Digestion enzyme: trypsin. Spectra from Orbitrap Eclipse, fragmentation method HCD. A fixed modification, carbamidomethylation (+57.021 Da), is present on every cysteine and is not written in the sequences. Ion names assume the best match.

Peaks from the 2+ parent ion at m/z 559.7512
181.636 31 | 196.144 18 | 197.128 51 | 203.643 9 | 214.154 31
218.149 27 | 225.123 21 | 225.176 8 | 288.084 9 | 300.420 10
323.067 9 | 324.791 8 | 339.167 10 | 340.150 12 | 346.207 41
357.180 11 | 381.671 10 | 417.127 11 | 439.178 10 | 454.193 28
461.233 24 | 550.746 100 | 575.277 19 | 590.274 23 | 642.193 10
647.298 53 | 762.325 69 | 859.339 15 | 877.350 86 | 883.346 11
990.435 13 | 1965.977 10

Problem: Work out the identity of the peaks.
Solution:
218.149: y2 +AK
346.207: y4 +GA
461.233: y5 +D
590.274: y6 +E
647.298: y7 +G
762.325: y8 +N(+0.98)
877.350: y9 +D
439.178: y9++
990.435: y10 +L
357.180: b3 +QLD
859.339: y9-H2O
225.123: b2-NH3
339.167: b3-H2O
340.150: b3-NH3
454.193: b4-H2O
883.346: b9-H2O
214.154: a2
550.746: precursor-H2O++
288.084: internal DN(+0.98)G
417.127: internal DN(+0.98)GE

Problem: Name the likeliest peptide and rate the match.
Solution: QLDN(+0.98)GEDGAAK (confidence 99%)

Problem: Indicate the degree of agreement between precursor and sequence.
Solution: The m/z calculates to 559.7516, so the error is -0.8 ppm.

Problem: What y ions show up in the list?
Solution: y2, y4, y5, y6, y7, y8, y9 and y10.